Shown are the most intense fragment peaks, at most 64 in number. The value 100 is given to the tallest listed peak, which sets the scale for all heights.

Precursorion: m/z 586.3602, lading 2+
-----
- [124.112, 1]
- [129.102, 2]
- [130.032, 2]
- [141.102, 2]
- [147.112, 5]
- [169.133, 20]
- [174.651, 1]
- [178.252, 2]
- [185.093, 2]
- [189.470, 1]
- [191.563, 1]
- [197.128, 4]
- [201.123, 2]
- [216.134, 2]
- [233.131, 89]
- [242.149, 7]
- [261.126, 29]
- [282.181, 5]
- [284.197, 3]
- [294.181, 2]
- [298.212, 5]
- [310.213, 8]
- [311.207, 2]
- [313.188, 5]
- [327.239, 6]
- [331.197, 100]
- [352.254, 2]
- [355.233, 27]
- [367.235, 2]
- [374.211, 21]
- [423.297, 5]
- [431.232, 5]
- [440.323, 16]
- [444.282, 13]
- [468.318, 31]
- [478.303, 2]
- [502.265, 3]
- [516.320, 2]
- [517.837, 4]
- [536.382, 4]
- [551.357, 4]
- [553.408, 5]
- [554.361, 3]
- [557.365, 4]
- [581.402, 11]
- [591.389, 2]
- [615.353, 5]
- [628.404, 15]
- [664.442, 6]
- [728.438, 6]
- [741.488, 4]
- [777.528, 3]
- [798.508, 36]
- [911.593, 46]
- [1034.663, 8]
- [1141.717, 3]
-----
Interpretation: M[Oxidation]ILGLALIPSK (99%)
Modifications: oxidation on M1; Chemical formula: C54H98N12O14S; Share of listed intensity explained: 76%; Bond coverage: 8 of 10; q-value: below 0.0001; Measured neutral mass: 1170.706 Da
Ions assigned: 129.102 (y1-H2O), 147.112 (y1), 185.093 (internal PS), 197.128 (b2-CH4SO), 216.134 (y2-H2O), 233.131 (a2), 242.149 (internal GLA), 261.126 (b2), 284.197 (internal ILG), 298.212 (internal LAL), 310.213 (b3-CH4SO), 313.188 (y3-H2O), 331.197 (y3), 355.233 (internal LGLA), 367.235 (b4-CH4SO), 374.211 (b3), 431.232 (b4), 444.282 (y4), 551.357 (b6-CH4SO), 554.361 (precursor-CH4SO^2+), 557.365 (y5), 615.353 (b6), 628.404 (y6), 664.442 (b7-CH4SO), 728.438 (b7), 741.488 (y7), 777.528 (b8-CH4SO), 798.508 (y8), 911.593 (y9)

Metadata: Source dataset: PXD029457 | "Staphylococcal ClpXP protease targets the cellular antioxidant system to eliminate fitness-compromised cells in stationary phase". The material is from Staphylococcus aureus. Proteins were subjected to digestion with trypsin. The measurements were made on Orbitrap Fusion Lumos.